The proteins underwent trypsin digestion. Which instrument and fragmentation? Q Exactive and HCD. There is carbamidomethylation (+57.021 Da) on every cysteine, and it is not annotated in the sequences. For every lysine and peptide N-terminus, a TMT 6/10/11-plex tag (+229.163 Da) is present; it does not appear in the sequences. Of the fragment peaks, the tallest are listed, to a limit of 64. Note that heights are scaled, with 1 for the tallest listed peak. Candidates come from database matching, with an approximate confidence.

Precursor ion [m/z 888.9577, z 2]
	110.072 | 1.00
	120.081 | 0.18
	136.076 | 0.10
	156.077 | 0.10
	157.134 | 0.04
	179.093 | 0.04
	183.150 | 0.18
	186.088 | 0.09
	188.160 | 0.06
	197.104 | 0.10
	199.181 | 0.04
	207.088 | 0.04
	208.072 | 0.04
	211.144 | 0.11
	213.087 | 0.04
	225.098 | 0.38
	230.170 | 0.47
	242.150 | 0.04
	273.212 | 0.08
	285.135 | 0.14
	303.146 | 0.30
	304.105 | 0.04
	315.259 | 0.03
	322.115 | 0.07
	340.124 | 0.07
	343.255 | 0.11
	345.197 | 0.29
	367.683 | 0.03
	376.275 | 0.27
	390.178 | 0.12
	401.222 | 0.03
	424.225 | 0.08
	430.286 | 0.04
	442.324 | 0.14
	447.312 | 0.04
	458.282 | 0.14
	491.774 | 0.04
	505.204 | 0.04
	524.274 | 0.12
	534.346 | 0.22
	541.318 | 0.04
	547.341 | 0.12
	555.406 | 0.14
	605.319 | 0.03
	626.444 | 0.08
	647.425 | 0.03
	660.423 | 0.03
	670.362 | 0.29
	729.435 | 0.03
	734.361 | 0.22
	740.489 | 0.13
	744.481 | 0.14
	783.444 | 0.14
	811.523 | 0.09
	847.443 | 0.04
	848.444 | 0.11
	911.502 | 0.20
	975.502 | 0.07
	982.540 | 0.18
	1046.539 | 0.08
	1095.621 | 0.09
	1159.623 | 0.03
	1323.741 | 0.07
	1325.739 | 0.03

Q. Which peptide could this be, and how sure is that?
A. DLM(ox)ELQALIDSHF
Confidence: very strong, 99%

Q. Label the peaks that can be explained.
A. {"110.072": "imm. H", "120.081": "imm. F", "230.170": "whole tag", "285.135": "y2-H2O+", "303.146": "y2+", "322.115": "int DSH-H2O", "340.124": "int DSH", "345.197": "b1+", "390.178": "y3+", "430.286": "a2+", "458.282": "b2+", "505.204": "y4+", "541.318": "b3-CH4SO+", "605.319": "b3+", "670.362": "b4-CH4SO+", "734.361": "b4+", "783.444": "b5-CH4SO+", "847.443": "b5+", "911.502": "b6-CH4SO+", "975.502": "b6+", "982.540": "b7-CH4SO+", "1046.539": "b7+", "1095.621": "b8-CH4SO+", "1159.623": "b8+", "1323.741": "b10-CH4SO+"}

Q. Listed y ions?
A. y2, y3 and y4.

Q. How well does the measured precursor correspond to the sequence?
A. Since the calculated m/z is 888.9556, the error works out to +2.3 ppm.

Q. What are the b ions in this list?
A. b1, b2, b3, b4, b5, b6, b7 and b8.